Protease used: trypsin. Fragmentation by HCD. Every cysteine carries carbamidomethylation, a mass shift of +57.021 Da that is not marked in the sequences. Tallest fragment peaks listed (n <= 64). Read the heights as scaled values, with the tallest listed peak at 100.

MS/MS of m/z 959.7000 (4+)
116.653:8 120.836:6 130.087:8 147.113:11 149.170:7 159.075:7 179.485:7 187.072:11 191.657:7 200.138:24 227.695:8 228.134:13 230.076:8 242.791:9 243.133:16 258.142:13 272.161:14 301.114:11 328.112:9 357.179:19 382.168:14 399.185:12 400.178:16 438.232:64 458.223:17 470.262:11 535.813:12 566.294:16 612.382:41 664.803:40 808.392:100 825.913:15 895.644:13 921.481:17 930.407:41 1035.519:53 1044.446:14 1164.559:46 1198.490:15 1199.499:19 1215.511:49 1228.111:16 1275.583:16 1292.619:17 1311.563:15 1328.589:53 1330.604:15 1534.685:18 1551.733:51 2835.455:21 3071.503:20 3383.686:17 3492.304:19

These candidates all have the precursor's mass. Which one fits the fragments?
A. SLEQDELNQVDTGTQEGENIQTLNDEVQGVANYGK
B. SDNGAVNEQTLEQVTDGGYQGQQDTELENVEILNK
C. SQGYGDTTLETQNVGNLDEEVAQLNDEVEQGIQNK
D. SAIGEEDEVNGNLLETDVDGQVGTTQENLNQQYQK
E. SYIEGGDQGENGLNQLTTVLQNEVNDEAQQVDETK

Option D. Count the b and y ions that match: 2 for A, 1 for B, 1 for C, 17 for D and 1 for E.

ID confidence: confident
Assigned peaks: 130.087 y(1)-NH3, 147.113 y(1), 159.075 b(2), 187.072 internal GE, 200.138 internal NL-CO, 228.134 internal NL, 243.133 internal LE, 258.142 y(2)-NH3, 272.161 b(3), 301.114 internal DGQ, 357.179 internal ENL, 438.232 y(3), 458.223 b(5), 470.262 internal NLLE, 566.294 y(4), 808.392 y(6), 825.913 y(14)++, 921.481 y(7), 930.407 b(9), 1035.519 y(8), 1044.446 b(10), 1164.559 y(9), 1198.490 b(12)-NH3, 1199.499 b(12)-NH3 13C, 1215.511 b(12), 1275.583 y(10)-NH3, 1292.619 y(10), 1311.563 b(13)-NH3, 1328.589 b(13), 1551.733 y(13)